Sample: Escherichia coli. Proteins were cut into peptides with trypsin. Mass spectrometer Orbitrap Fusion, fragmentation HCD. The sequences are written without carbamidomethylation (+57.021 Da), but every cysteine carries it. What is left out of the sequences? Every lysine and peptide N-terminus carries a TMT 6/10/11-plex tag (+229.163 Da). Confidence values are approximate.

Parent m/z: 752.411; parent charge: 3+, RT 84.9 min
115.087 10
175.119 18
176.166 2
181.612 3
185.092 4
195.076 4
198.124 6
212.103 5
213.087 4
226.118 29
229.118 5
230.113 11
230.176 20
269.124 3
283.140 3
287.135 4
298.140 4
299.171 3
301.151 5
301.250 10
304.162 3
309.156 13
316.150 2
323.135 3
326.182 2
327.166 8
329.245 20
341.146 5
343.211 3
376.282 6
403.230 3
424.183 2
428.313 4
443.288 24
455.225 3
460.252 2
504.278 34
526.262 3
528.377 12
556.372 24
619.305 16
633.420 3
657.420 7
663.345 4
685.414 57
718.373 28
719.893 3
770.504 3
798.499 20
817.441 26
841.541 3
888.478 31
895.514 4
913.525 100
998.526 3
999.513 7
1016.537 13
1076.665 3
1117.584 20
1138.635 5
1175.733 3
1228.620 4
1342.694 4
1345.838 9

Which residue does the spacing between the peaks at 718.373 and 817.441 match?
Difference 99.068, in line with valine (V) (residue mass 99.068).

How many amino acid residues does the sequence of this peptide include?
18 residues in total.

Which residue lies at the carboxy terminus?
Arginine (R).

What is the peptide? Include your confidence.
VNIEIDPQTQAVVDTVER (confidence 99%)

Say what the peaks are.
[(175.119, "y1"), (185.092, "int DP-28"), (198.124, "int PQ-28"), (212.103, "int QT-18"), (213.087, "int DP"), (226.118, "int PQ"), (229.118, "int ID"), (230.113, "int QT"), (287.135, "y2-17"), (298.140, "int VDT-18"), (299.171, "int QAV"), (301.151, "y5-18(2+)"), (304.162, "y2"), (309.156, "int PQT-18"), (316.150, "int VDT"), (327.166, "int PQT"), (341.146, "int DPQ"), (403.230, "y3"), (455.225, "int PQTQ"), (504.278, "y4"), (526.262, "int PQTQA"), (619.305, "y5"), (663.345, "y12-17(2+)"), (685.414, "b4"), (718.373, "y6"), (798.499, "b5"), (817.441, "y7"), (888.478, "y8"), (895.514, "b6-18"), (913.525, "b6"), (998.526, "y9-18"), (999.513, "y9-17"), (1016.537, "y9"), (1117.584, "y10"), (1138.635, "b8"), (1228.620, "y11-17"), (1342.694, "y12")]

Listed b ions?
b4, b5, b6 and b8.